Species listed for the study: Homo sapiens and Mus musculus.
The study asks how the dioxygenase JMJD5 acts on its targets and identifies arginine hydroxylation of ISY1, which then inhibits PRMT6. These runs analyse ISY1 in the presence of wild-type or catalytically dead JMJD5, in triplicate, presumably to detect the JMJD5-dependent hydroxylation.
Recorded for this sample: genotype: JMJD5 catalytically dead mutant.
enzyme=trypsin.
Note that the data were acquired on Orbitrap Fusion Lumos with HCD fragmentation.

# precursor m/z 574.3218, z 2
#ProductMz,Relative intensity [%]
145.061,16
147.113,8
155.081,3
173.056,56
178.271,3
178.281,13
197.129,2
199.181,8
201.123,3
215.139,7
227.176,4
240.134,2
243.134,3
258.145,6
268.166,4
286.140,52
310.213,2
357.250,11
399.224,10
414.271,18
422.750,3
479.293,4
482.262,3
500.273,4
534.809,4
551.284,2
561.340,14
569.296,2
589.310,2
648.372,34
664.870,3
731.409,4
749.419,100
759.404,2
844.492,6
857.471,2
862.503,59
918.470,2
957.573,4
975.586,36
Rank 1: [Carbamyl]-ELLTSFGPLK
Match probability: 0.90
Other possibilities: none close
Molecular formula: C53H86N12O16 | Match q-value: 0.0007 | Residues whose order the peaks leave open: P8-L9
Fragment ions: 145.061: a1+; 147.113: y1+; 155.081: int(GP); 173.056: b1+; 197.129: int(LT-H2O); 199.181: int(LL-CO); 215.139: int(LT); 227.176: int(LL); 258.145: a2+; 268.166: int(GPL); 286.140: b2+; 357.250: y3+; 399.224: b3+; 414.271: y4+; 422.750: y8-H2O++; 479.293: y9-H2O++; 482.262: b4-H2O+; 500.273: b4+; 561.340: y5+; 569.296: b5-H2O+; 648.372: y6+; 731.409: y7-H2O+; 749.419: y7+; 844.492: y8-H2O+; 862.503: y8+; 957.573: y9-H2O+; 975.586: y9+